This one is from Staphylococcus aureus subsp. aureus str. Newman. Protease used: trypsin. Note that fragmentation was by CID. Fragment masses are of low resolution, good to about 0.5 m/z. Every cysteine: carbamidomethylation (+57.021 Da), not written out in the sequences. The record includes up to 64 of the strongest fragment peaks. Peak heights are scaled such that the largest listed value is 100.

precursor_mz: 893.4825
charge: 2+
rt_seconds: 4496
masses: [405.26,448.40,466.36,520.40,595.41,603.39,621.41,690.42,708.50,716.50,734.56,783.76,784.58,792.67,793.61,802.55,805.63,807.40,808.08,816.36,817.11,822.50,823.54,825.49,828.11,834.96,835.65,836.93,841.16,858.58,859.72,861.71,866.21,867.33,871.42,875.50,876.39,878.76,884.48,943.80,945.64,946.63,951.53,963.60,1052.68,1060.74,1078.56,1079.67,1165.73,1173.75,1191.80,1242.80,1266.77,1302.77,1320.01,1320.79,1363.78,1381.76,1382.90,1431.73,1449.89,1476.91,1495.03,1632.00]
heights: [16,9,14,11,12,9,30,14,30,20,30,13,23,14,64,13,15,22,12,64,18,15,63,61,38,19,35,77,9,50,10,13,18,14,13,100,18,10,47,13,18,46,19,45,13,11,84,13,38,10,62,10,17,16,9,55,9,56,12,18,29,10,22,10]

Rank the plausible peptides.
ISK(+8)EELDQTLTDLHK(+8) - very high, 99%

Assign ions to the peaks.
y3 at 405.26 | b4-H2O at 448.40 | b4 at 466.36 | y4 at 520.40 | b5 at 595.41 | y5-H2O at 603.39 | y5 at 621.41 | b6-H2O at 690.42 | b6 at 708.50 | y6-H2O or y12-H2O(2+) at 716.50 | y6 at 734.56 | y13(2+) at 793.61 | b7 at 823.54 | y7 at 835.65 | y14(2+) at 836.93 | precursor-H2O(2+) at 884.48 | y8-H2O at 945.64 | y8-NH3 at 946.63 | b8 at 951.53 | y8 at 963.60 | b9 at 1052.68 | y9 at 1078.56 | y9+i at 1079.67 | b10 at 1165.73 | y10-H2O at 1173.75 | y10 at 1191.80 | b11 at 1266.77 | y11-H2O at 1302.77 | y11 at 1320.79 | b12-H2O at 1363.78 | b12 at 1381.76 | b12+i at 1382.90 | y12 at 1449.89 | b13-H2O at 1476.91 | b14 at 1632.00

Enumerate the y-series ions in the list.
y3, y4, y5, y6, y7, y8, y9, y10, y11, y12, y13 and y14.

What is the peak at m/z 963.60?
The ion y8 gives the peak at m/z 963.60; it corresponds to the last 8 residues (QTLTDLHK), charge 1+.

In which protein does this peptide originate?
5-methyltetrahydropteroyltriglutamate--homocysteine methyltransferase (metE, A6QE38), residues 32 to 46.